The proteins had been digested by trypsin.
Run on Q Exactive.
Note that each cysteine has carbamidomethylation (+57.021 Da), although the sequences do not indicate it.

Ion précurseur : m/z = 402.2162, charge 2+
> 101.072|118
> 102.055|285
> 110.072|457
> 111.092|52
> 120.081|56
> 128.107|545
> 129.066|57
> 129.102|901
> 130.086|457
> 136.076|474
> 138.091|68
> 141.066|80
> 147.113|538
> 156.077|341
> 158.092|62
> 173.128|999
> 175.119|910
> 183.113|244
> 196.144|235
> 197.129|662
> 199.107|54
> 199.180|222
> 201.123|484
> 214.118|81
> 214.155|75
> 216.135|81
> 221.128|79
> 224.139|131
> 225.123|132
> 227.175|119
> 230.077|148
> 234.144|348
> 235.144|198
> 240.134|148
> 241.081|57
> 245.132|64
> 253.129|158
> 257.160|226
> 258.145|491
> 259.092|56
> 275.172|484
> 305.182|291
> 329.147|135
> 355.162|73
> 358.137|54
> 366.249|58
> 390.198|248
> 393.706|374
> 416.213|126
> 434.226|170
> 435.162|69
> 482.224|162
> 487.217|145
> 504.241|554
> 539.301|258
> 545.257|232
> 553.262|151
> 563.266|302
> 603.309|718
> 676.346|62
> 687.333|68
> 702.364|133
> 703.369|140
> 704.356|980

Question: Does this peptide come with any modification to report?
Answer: No modifications to list.

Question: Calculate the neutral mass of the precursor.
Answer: 802.418 Da, calculated as (m/z − 1.00728) × 2.

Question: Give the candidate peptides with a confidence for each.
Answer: VTVNDQK
Probability correct: 99%
Other contenders: none in contention

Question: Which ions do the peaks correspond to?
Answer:
173.128,a2
704.356,y6
129.102,y1-H2O
603.309,y5
504.241,y4
147.113,y1
258.145,y2-NH3
275.172,y2
201.123,b2
130.086,y1-NH3
393.706,p-NH3++
390.198,y3
183.113,b2-H2O
257.160,y2-H2O
230.077,internal-ND
487.217,y4-NH3
329.147,internal-VND
101.072,imm. Q
214.118,internal-VN
687.333,y6-NH3
358.137,internal-NDQ

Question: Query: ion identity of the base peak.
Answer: Ion a2 is the peak at m/z 173.128: the first 2 residues (VT), charge 1+, minus CO.

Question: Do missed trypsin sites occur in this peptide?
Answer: No missed sites.

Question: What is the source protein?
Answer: Glucose-specific PTS transporter subunit IIBC (ptsG, A0AAP3YE47), residues 466 to 472; it is shared, with other genes numbering 1.